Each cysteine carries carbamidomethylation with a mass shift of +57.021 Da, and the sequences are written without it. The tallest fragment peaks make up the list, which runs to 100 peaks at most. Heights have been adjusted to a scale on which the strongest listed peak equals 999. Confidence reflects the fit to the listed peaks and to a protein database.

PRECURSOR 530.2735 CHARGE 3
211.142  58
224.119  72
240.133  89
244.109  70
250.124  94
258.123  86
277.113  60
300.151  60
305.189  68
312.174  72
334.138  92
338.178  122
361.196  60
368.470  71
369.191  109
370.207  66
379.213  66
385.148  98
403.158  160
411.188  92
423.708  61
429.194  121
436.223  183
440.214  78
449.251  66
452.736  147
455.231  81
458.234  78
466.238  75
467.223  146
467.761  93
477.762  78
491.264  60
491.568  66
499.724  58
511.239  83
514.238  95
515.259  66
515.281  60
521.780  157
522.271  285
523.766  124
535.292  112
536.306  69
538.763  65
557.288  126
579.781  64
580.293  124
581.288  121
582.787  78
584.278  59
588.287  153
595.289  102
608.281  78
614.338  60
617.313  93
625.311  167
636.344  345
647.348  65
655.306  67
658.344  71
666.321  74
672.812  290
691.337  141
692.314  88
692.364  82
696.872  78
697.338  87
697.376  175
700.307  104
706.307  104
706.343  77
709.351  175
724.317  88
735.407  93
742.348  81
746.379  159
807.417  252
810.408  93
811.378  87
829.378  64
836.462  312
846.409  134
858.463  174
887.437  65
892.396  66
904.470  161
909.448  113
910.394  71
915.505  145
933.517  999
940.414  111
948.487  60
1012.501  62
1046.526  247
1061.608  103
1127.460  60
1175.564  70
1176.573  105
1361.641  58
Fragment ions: {"y11-NH3++": 672.812, "y9+": 1046.526, "y6+": 709.351, "y10++": 588.287, "y6-H2O+": 691.337, "y7+": 846.409, "y9++": 523.766, "y5+": 581.288, "y10+": 1175.564, "y7-NH3+": 829.378, "y7++": 423.708, "b2-NH3+": 211.142, "y11+": 1361.641}
Candidate sequences:
- VKWESLHQEFSAK (near certain)
Share of listed intensity explained: 15%; Bond coverage: 6 of 12; Protein match: Nesprin-1 (Syne1, Q6ZWR6); Protein positions: 6300-6312; Protein's organism: Mus musculus; Observed mass: 1587.799 Da; Order not shown by the fragments: V1-K2, S5-L6, E9-K13

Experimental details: Sample: Mus musculus. Sample conditions: material: spleen macrophages; health: beta-thalassemia; genotype: Hbbth3/+ (heterozygous beta1/beta2 globin deletion). Digestion: trypsin. Recorded on timsTOF Pro 2.